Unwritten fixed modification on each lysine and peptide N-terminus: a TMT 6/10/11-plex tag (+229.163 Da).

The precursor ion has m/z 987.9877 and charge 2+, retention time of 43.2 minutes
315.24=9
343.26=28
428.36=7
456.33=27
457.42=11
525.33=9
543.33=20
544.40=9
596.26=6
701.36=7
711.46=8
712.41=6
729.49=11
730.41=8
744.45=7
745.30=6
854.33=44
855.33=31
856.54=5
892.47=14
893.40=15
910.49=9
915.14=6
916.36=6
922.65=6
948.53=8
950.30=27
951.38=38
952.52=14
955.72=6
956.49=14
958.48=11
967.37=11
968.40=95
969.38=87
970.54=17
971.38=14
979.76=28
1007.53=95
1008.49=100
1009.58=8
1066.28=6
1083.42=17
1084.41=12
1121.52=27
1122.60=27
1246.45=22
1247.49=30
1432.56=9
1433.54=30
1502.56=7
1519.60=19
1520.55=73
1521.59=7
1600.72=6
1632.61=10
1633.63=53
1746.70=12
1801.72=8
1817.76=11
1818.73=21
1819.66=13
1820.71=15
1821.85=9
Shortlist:
- LISWYDNE[-18.0106]FGYSNR, 65%
- LISWYDNEFGYS[-18.0106]NR, 20%
The site of the modification is ambiguous.
Source protein: Glyceraldehyde-3-phosphate dehydrogenase (GAPDH, P04406) | Location: 310-323 | Organism: Homo sapiens | Neutral mass: 1973.961 Da
Marked peaks (top candidate): {"y5": 596.26, "y7": 854.33, "y8": 968.40, "y9": 1083.42, "y10": 1246.45, "y11": 1432.56, "y12": 1519.60, "y13": 1632.61, "b1": 343.26, "b2": 456.33, "b3": 543.33, "b4": 729.49, "b5": 892.47, "b6": 1007.53, "b7": 1121.52, "y8-H2O": 950.30, "y8-NH3": 951.38, "y9-NH3": 1066.28, "y12-NH3": 1502.56, "b3-H2O": 525.33, "b4-H2O": 711.46, "a1": 315.24, "a2": 428.36, "a4": 701.36, "b2 iso1": 457.42, "b3 iso1": 544.40, "y8-NH3 iso1": 952.52, "y9 iso1": 1084.41}

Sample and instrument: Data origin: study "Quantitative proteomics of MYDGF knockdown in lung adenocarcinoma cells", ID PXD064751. In terms of species, the sample is from Homo sapiens. Cleaved with trypsin. Mass spectrometer Orbitrap Fusion Lumos, fragmentation CID. Fragments were measured at unit resolution, so match them within 0.5 m/z.